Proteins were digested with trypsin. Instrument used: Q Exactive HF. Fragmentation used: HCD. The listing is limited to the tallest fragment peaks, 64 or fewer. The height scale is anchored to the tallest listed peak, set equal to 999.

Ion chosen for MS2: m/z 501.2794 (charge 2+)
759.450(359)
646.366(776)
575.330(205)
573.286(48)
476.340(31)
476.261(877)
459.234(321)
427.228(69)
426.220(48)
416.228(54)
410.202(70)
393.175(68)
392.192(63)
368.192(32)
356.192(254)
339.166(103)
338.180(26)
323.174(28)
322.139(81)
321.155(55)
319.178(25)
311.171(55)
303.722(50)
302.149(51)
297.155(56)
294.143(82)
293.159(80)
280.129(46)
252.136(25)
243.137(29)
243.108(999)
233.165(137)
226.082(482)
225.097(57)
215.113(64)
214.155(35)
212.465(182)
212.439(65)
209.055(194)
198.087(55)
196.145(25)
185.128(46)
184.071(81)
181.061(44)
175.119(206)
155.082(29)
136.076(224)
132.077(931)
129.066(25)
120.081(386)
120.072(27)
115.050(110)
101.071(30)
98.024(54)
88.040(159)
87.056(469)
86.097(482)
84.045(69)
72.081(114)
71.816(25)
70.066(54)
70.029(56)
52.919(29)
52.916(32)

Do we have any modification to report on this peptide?
The answer is no.

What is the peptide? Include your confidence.
NQIAVPGFR
Match confidence: 0.99
Competing matches: -

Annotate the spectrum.
Imm-P at 70.066, Imm-V at 72.081, Imm-Q-17 at 84.045, Imm-L/I at 86.097, a1 at 87.056, Imm-Q at 101.071, Imm-F at 120.081, internal-PG at 155.082, y1 at 175.119, internal-IA at 185.128, a2 at 215.113, b2-18 at 225.097, b2-17 at 226.082, b2 at 243.108, internal-PGF at 302.149, b3-18 at 338.180, b3-17 at 339.166, b3 at 356.192, b4-17 at 410.202, b4 at 427.228, y4-17 at 459.234, y4 at 476.261, y5 at 575.330, y6 at 646.366, y7 at 759.450

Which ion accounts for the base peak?
m/z 243.108 is identified as b2, representing the first 2 residues (NQ), charge 1+.